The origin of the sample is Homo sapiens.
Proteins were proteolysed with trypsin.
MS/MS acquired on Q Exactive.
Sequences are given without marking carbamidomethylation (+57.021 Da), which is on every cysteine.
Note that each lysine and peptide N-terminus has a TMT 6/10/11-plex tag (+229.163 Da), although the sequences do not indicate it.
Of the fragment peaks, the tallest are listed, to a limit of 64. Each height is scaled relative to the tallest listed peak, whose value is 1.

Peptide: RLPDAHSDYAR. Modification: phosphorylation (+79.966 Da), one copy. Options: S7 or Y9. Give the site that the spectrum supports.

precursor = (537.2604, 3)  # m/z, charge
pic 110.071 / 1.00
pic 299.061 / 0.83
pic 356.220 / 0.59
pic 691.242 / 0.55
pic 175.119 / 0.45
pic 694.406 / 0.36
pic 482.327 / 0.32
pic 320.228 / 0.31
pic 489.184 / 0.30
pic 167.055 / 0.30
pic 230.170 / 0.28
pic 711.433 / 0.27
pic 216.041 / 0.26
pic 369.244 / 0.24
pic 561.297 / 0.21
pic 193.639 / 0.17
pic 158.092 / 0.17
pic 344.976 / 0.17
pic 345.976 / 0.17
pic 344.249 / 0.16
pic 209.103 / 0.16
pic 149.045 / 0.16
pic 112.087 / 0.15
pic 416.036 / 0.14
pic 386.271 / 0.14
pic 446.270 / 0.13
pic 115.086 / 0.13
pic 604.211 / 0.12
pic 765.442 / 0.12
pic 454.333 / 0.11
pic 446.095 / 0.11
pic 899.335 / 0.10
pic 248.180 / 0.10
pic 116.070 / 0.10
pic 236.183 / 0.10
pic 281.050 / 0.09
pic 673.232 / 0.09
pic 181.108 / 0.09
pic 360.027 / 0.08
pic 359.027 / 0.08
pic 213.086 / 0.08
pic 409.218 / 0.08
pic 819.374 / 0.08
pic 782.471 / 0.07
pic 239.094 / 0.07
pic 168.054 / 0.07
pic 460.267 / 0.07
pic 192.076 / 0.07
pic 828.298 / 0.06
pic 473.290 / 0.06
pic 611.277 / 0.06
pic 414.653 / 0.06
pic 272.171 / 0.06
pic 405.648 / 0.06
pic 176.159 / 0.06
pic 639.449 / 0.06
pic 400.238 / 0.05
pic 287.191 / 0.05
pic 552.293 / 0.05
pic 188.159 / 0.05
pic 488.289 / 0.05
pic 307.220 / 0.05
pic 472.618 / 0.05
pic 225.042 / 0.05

Site = Y9; peptide = RLPDAHSDY[+79.9663]AR. There is a fit between y_3 at 489.184, b_8++ at 561.297 and y_4 at 604.211 and Y9, and none between y_3 at 489.184, b_8++ at 561.297 and y_4 at 604.211 and S7.

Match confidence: 99%
Annotated peaks: {"immonium H": 110.071, "immonium R-NH3": 112.087, "y_1-NH3": 158.092, "y_1": 175.119, "internal-AH-CO": 181.108, "b_1++": 193.639, "internal-AH": 209.103, "internal-PD": 213.086, "immonium Y(ph)": 216.041, "whole tag": 230.170, "b_4++": 356.220, "b_1": 386.271, "y_6-H2O++": 405.648, "y_6++": 414.653, "internal-SDY[+79.9663]": 446.095, "b_6++": 460.267, "b_2-NH3": 482.327, "y_3": 489.184, "b_8-H2O++": 552.293, "b_8++": 561.297, "y_4": 604.211, "y_5-H2O": 673.232, "y_5": 691.242, "b_4-NH3": 694.406, "b_4": 711.433, "b_5-NH3": 765.442, "b_5": 782.471, "y_6": 828.298, "y_7": 899.335}